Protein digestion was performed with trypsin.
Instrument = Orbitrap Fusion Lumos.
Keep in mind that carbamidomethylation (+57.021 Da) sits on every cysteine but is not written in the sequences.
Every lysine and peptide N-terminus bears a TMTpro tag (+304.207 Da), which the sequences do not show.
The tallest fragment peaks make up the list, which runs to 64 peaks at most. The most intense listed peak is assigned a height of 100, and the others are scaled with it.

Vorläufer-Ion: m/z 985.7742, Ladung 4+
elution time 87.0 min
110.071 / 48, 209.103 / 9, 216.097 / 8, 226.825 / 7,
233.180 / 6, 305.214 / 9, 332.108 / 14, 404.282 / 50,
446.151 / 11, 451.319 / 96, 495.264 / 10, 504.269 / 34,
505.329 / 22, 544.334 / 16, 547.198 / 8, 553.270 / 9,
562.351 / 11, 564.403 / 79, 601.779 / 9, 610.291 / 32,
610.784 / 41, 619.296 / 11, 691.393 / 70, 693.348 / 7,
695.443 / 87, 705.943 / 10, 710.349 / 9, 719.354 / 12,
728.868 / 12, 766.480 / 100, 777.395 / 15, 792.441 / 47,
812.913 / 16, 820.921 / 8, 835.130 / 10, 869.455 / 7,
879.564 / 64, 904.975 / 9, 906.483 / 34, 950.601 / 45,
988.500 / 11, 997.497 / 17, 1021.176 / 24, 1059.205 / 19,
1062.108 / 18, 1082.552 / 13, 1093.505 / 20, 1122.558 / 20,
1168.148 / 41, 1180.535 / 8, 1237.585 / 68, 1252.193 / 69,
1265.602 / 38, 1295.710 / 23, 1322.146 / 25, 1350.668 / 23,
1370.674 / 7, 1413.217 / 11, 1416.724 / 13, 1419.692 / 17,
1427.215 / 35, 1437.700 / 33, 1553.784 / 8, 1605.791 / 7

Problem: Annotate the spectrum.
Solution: 110.071 (Imm-H), 209.103 (internal HA), 216.097 (internal TN), 305.214 (tag ion), 332.108 (internal TDD), 404.282 (b1), 446.151 (internal NTDD), 451.319 (y1), 505.329 (b2), 544.334 (y7(2+)), 562.351 (b3), 564.403 (y2), 691.393 (b4), 695.443 (y3), 705.943 (y10(2+)), 766.480 (y4), 792.441 (b5), 835.130 (y20(3+)), 879.564 (y5), 906.483 (b6), 950.601 (y6), 997.497 (b25(3+)), 1021.176 (b26(3+)), 1062.108 (y16(2+)), 1082.552 (b28(3+)), 1122.558 (b8), 1168.148 (y18(2+)), 1237.585 (b9), 1252.193 (y20(2+)), 1265.602 (b21(2+)), 1295.710 (y21(2+)), 1322.146 (b22(2+)), 1350.668 (b10), 1370.674 (b23(2+)), 1419.692 (b11-H2O), 1427.215 (b24(2+)), 1437.700 (b11), 1605.791 (b13)

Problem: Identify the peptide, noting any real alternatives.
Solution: VTGETNTDDLSPAPDAWSRPDIPLHALAMLK
Confidence: almost certain, 99%